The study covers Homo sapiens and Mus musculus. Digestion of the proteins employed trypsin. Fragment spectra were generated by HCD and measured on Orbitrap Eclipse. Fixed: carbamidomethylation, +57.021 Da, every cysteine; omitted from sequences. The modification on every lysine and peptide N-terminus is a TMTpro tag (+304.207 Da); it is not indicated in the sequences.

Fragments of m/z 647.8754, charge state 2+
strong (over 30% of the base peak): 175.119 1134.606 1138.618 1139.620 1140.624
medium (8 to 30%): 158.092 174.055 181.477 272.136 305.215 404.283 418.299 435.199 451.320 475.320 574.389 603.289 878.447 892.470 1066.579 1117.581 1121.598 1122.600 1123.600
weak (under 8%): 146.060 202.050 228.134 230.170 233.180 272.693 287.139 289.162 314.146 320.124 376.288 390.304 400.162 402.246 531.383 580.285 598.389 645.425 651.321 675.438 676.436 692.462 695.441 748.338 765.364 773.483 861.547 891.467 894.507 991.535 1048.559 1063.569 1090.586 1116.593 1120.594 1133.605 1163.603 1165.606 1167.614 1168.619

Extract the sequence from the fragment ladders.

Since the precursor at m/z 647.8754 has charge 2+, its neutral mass is 1293.736 Da.

Starting from water plus a proton (19.018), the y series reads from the C-terminus:
y1 175.119: +156.101 = R
y2 289.162: +114.043 = N
y3 402.246: +113.084 = L/I
y? 891.467: +489.221 = unidentified residues
From: last y ion; to: whole peptide (MH+); difference: 403.28 = V with the terminal +304.21

b series (read from the N-terminus; start 1.007, a proton):
b1 404.283: +403.276 = V with the terminal +304.21
b2 475.320: +71.037 = A
b3 574.389: +99.069 = V
b4 675.438: +101.049 = T

Between the cleavages of b 675.438 and y 402.246, by the precursor mass: 218.07 = maybe A + M(+15.99), or M + S; order not shown

That gives VAVT[218.07 Da]LNR; these steps do not settle the rest. Any L could be I.

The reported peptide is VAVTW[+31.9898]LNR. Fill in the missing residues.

W[+31.9898] accounts for the 218.07 gap (calc. 218.069).
Calculated mass 1293.737 Da; observed 1293.736 Da.

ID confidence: good
Peak identities:
  158.09 y1-NH3+
  175.12 y1+
  272.14 y2-NH3+
  289.16 y2+
  305.22 intact tag
  376.29 a1+
  402.25 y3+
  404.28 b1+
  475.32 b2+
  574.39 b3+
  603.29 y4-NH3+
  675.44 b4+
  891.47 y7+